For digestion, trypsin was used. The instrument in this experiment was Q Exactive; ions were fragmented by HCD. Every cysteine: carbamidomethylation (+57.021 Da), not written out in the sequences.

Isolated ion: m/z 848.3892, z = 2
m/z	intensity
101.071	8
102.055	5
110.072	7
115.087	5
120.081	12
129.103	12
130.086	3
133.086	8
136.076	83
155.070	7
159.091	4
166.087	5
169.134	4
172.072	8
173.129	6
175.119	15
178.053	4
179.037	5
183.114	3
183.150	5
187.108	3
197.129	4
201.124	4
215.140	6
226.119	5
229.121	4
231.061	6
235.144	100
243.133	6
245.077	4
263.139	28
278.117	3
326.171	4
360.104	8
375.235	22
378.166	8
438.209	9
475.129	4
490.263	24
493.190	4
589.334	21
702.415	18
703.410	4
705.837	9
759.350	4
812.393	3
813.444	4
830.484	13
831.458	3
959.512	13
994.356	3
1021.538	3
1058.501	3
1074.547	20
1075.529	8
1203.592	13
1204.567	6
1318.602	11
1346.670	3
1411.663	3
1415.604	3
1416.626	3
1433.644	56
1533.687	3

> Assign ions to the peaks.
- immonium Q, 101.071
- immonium E, 102.055
- immonium Y, 136.076
- internal SL-CO, 173.129
- y1+, 175.119
- internal SL-H2O, 183.114
- internal SL, 201.124
- internal DD, 231.061
- a2+, 235.144
- internal DE, 245.077
- b2+, 263.139
- internal DDE, 360.104
- y3+, 375.235
- b3+, 378.166
- internal DDED, 475.129
- y4+, 490.263
- b4+, 493.190
- y5+, 589.334
- y6+, 702.415
- y7-NH3+, 813.444
- y7+, 830.484
- y8+, 959.512
- b8+, 994.356
- y9+, 1074.547
- y10+, 1203.592
- y11+, 1318.602
- y12-H2O+, 1415.604
- y12-NH3+, 1416.626
- y12+, 1433.644

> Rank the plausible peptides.
* YVDDEDEQLVDSLR	confident

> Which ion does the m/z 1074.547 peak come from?
At m/z 1074.547: y9+, corresponding to the last 9 residues (DEQLVDSLR), charge 1+.

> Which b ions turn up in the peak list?
b2, b3, b4 and b8.